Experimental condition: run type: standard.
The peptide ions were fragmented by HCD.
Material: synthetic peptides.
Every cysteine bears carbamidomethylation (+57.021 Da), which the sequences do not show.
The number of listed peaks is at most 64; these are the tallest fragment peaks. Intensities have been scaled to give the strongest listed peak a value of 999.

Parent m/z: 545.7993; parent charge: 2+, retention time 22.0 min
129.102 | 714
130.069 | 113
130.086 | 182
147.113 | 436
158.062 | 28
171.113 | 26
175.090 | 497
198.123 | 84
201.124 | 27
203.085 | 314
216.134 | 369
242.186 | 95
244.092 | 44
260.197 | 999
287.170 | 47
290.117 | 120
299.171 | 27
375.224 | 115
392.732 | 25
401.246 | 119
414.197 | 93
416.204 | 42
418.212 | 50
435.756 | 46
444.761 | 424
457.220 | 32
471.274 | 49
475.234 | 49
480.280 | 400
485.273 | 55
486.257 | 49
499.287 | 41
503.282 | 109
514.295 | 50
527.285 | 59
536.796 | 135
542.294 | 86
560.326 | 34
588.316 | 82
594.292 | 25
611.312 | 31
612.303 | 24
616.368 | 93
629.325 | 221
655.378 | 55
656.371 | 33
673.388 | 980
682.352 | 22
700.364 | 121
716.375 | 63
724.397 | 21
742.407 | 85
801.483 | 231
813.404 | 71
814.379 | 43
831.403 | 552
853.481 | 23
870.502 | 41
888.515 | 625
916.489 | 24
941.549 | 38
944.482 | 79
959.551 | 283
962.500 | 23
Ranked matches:
1. MASKGLQDLK (confidence 0.99)
Modifications: none
Molecular formula: C46H83N13O15S
Share of listed intensity explained: 89%
Residues the ladder does not order: none
Interpreted peaks: 129.10 (y1-H2O) | 130.09 (y1-NH3) | 147.11 (y1) | 171.11 (internal GL) | 175.09 (a2) | 198.12 (internal SK-H2O) | 203.09 (b2) | 216.13 (internal SK) | 242.19 (y2-H2O) | 244.09 (internal QD) | 260.20 (y2) | 287.17 (internal ASK) | 290.12 (b3) | 299.17 (internal GLQ) | 375.22 (y3) | 392.73 (y7-NH3²⁺) | 401.25 (y7²⁺) | 414.20 (internal GLQD) | 416.20 (b8²⁺) | 418.21 (b4) | 435.76 (y8-H2O²⁺) | 444.76 (y8²⁺) | 457.22 (b5-H2O) | 471.27 (y9-H2O²⁺) | 475.23 (b5) | 480.28 (y9²⁺) | 485.27 (y4-H2O) | 486.26 (y4-NH3) | 503.28 (y4) | 536.80 (precursor-H2O²⁺) | 560.33 (a6) | 588.32 (b6) | 616.37 (y5) | 655.38 (y6-H2O) | 673.39 (y6) | 716.38 (b7) | 801.48 (y7) | 814.38 (b8-NH3) | 831.40 (b8) | 870.50 (y8-H2O) | 888.52 (y8) | 916.49 (a9) | 941.55 (y9-H2O) | 944.48 (b9) | 959.55 (y9)